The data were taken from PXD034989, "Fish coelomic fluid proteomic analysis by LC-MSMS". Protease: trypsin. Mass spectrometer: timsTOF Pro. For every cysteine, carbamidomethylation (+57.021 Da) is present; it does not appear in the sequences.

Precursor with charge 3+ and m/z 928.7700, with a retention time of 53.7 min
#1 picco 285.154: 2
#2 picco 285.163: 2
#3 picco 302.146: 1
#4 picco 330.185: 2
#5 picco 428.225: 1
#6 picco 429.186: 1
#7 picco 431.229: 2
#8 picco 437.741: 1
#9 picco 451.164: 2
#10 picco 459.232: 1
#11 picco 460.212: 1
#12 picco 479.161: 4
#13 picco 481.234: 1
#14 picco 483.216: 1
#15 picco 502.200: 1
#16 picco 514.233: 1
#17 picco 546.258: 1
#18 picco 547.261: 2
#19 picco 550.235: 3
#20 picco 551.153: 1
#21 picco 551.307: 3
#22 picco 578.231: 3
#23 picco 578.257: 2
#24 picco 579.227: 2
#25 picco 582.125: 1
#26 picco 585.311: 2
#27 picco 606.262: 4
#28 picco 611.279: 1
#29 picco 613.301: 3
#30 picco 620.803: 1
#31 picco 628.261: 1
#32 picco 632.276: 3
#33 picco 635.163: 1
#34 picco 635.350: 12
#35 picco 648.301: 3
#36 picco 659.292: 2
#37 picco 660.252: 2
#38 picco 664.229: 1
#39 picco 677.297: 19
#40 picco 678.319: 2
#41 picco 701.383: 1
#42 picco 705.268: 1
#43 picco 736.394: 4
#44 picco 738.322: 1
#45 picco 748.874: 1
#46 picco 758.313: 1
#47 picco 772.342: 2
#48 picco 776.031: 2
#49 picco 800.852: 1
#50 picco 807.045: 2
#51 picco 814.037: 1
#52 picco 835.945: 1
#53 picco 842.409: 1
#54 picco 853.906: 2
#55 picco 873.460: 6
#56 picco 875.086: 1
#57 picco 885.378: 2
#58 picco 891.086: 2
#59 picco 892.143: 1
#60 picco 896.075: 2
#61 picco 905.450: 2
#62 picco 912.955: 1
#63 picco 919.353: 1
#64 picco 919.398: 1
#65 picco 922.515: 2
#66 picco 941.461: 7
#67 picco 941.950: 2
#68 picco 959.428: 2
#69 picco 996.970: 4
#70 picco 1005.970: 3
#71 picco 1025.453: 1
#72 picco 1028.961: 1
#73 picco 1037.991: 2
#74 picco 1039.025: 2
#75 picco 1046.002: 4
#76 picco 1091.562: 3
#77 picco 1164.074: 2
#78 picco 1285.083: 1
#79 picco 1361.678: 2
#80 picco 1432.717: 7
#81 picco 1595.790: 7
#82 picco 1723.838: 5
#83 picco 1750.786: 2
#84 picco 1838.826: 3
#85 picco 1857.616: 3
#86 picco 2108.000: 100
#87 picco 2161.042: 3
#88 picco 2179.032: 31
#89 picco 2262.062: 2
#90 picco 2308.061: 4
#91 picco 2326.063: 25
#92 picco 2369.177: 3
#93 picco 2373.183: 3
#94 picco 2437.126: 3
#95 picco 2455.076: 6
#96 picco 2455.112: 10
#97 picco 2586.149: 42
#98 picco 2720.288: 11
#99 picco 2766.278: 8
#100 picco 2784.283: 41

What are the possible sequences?
VVMEM(ox)APEGTQYASSSQVHTPLSYR
Probability correct: 99%

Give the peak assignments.
330.185 [b3], 428.225 [y7-H2O^2+], 431.229 [a4], 459.232 [b4], 479.161 [int(MEM(ox)A)], 585.311 [y10-H2O^2+], 606.262 [b5], 613.301 [b6-CH4SO], 635.350 [y5], 659.292 [b6-H2O], 677.297 [b6], 736.394 [y6], 853.906 [y15-NH3^2+], 873.460 [y7], 885.378 [b8-H2O], 912.955 [y16^2+], 941.461 [y17^2+], 996.970 [y18-H2O^2+], 1005.970 [y18^2+], 1046.002 [y19-NH3^2+], 1285.083 [y23-NH3^2+], 1361.678 [y12], 1432.717 [y13], 1595.790 [y14], 1723.838 [y15], 2108.000 [y19], 2161.042 [y20-H2O], 2179.032 [y20], 2262.062 [y21-CH4SO], 2308.061 [y21-H2O], 2326.063 [y21], 2437.126 [y22-H2O], 2455.112 [y22], 2586.149 [y23], 2784.283 [prec]

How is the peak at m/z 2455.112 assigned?
m/z 2455.112 is labelled y22, which refers to the last 22 residues (EMAPEGTQYASSSQVHTPLSYR), charge 1+.

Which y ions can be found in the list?
y5, y6, y7, y12, y13, y14, y15, y16, y17, y18, y19, y20, y21, y22 and y23.

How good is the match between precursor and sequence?
By calculation the m/z is 928.7704, which means an error of -0.5 ppm.